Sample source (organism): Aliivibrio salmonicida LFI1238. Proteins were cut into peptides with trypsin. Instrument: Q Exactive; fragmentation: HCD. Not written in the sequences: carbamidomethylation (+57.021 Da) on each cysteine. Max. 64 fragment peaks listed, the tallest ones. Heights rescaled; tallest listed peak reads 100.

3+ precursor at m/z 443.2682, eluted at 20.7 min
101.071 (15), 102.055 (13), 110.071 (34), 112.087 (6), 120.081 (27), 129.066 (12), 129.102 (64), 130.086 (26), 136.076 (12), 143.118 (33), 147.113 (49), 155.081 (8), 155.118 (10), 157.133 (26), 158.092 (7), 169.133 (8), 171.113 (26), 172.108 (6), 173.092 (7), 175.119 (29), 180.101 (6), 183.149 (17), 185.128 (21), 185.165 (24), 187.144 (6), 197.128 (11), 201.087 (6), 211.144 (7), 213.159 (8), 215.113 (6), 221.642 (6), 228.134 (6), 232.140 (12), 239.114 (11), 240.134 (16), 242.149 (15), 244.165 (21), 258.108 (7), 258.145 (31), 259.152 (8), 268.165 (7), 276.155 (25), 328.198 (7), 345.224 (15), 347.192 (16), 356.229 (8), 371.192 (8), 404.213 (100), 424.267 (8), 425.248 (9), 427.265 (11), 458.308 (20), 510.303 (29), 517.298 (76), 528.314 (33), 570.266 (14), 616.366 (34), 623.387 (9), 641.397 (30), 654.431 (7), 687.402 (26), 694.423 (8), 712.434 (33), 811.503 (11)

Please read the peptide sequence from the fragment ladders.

The precursor ion (m/z 443.2682, charge 3+) has a neutral mass of 1326.783 Da.

y series, C-terminal residue first, counted from water plus a proton (19.018):
y1 147.113: +128.095 = K
y2 276.155: +129.042 = E
y3 347.192: +71.037 = A
y4 404.213: +57.021 = G
y5 517.298: +113.085 = L/I
y6 616.366: +99.068 = V
y7 687.402: +71.036 = A
Step from the last y ion to MH+: 640.39 = a gap, not read here

b series, reading in from the N-terminus, initial value a proton (1.007):
b? 356.229: +355.222 = a gap, not read here
b? 427.265: +71.036 = A
b? 528.314: +101.049 = T
b? 641.397: +113.083 = L/I
b? 712.434: +71.037 = A
b? 811.503: +99.069 = V

Together the steps give <355.222>ATLAVLGAEK, with each open stretch written as its mass. Leu and Ile weigh the same, so both are written L.

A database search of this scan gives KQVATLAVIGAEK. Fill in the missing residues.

- KQV: calculated 355.222, observed 355.222
Peptide mass: 1326.787 Da (calculated).

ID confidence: 99%
Assigned peaks:
mz,ion
404.21,y_4
517.30,y_5
129.10,y_1-18
147.11,y_1
616.37,y_6
712.43,b_7
528.31,b_5
143.12,int(VA-28)
258.15,y_2-18
641.40,b_6
510.30,b_5-18
120.08,b_2-18^2
130.09,y_1-17
157.13,int(LA-28)
171.11,int(VA)
687.40,y_7
276.16,y_2
185.17,int(VI-28)
185.13,int(LA)
240.13,b_2-17
347.19,y_3
101.07,immonium Q
242.15,int(IGA)
102.06,immonium E
129.07,int(GA)
811.50,b_8
427.27,b_4
623.39,b_6-18
155.08,int(AT-18)
694.42,b_7-18
259.15,y_5^2
371.19,int(IGAE)
356.23,b_3
213.16,int(VI)
173.09,int(AT)
258.11,int(GAE)
228.13,int(QV)
201.09,int(AE)